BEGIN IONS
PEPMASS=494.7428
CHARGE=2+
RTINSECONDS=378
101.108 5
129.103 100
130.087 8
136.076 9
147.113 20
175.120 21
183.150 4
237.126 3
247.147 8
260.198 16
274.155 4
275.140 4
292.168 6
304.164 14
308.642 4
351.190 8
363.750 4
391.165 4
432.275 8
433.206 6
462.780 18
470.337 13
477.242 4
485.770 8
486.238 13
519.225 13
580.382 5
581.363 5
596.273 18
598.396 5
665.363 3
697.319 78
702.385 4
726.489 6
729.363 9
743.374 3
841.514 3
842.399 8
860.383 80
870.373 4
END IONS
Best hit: KYTYEER
Certainty: 99%
Modified residues: none
Monoisotopic mass: 987.4662 Da
Error: +4.9 ppm
Matched intensity: 44%
Bonds covered: 6 of 6
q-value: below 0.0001
Taxon: Acididesulfobacillus acetoxydans
Measured neutral mass: 987.471 Da
Peak identities:
101.11  a1
136.08  immonium Y
175.12  y1
274.16  b2-H2O
275.14  b2-NH3
292.17  b2
304.16  y2
433.21  y3
596.27  y4
697.32  y5
860.38  y6

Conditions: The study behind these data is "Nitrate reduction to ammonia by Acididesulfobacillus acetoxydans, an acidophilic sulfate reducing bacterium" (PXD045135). Sample from Acididesulfobacillus acetoxydans. Recorded for this sample: strain: DSM 29876; material: cells; medium: anoxic basal medium with glycerol and yeast extract; time: mid-exponential phase; treatment: nitrate as electron acceptor (20 mM nitrate). Digested with trypsin. Instrument = Orbitrap Exploris 480; fragmentation = HCD.